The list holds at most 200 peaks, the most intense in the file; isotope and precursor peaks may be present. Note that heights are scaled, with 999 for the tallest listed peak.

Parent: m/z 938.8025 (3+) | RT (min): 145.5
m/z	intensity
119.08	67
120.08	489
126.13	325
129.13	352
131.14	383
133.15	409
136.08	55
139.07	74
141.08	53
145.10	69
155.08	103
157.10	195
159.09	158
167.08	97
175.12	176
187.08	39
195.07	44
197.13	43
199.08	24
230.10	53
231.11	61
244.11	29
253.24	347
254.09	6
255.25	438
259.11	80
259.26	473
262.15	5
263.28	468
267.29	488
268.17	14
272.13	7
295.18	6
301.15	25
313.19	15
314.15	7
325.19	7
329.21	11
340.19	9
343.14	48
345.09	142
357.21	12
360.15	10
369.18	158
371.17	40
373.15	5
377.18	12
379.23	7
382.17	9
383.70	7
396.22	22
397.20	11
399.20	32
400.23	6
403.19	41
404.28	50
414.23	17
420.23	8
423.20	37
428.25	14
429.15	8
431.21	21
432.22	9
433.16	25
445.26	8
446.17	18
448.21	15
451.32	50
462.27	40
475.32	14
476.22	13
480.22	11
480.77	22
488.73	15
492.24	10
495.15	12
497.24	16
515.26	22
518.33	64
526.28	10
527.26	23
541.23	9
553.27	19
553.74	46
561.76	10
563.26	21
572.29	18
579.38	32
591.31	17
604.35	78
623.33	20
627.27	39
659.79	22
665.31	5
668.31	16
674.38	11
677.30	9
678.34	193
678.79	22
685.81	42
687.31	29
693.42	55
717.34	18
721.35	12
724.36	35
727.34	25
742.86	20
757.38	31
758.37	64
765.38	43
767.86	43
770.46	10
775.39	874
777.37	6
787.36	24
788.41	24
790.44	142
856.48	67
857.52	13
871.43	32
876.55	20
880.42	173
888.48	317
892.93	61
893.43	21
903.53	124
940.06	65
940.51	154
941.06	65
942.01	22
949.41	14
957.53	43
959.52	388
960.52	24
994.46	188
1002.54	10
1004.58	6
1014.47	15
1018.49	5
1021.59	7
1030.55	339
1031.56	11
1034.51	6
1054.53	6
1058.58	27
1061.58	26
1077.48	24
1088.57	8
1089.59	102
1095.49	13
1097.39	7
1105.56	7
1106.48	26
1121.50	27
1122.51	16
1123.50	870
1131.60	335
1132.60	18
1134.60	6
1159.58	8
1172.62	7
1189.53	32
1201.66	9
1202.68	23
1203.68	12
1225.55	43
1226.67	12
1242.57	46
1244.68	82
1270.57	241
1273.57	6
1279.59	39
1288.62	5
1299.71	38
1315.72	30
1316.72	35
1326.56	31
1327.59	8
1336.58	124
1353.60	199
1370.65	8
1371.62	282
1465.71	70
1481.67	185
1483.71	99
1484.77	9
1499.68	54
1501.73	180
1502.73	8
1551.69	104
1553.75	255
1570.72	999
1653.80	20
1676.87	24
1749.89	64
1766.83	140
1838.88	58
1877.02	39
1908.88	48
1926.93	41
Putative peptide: [TMTpro]-VNC[Carbamidomethyl]SDNEFTQALTAAIPSESLSR
ID confidence: 99%
PTMs: a TMTpro tag on the N-terminus and carbamidomethylation on C3 | Precursor mass error: +1.1 ppm | Backbone bonds with an ion: 20 of 22 | Precursor neutral mass: 2813.386 Da
Ions assigned:
y1	175.12
y2	262.15
y4	462.27
y5	591.31
y6	678.34
y7	775.39
y8	888.48
y9	959.52
y10	1030.55
y11	1131.60
y12	1244.68
y13	1315.72
b1	404.28
b2	518.33
b4	765.38
b5	880.42
b6	994.46
b7	1123.50
b8	1270.57
b9	1371.62
b10	1499.68
b11	1570.72
b15	1926.93
y7-NH3	758.37
y12-H2O	1226.67
b7-NH3	1106.48
b9-H2O	1353.60
b10-H2O	1481.67
b13-H2O	1766.83
a8	1242.57
internal TQA	301.15
internal FTQ	377.18
immonium F	120.08
tag reporter	126.13
tag reporter	129.13
tag reporter	131.14
tag reporter	133.15
y9 13C	960.52
y10 13C	1031.56
y11 13C	1132.60
y13 13C	1316.72

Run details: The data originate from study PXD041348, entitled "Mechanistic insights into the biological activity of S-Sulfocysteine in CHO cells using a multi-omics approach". The origin of the sample is Cricetulus griseus. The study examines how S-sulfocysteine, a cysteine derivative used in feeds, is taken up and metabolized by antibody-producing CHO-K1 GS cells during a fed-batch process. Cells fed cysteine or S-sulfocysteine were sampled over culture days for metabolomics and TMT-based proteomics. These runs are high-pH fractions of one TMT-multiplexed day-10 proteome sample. Sample conditions: run type: fraction series; strain: CHO-K1 GS; material: cells; extract: tryptic peptides, high pH reversed-phase fraction; fraction: fraction 3. The digest was prepared with trypsin. The instrument in this experiment was timsTOF Pro.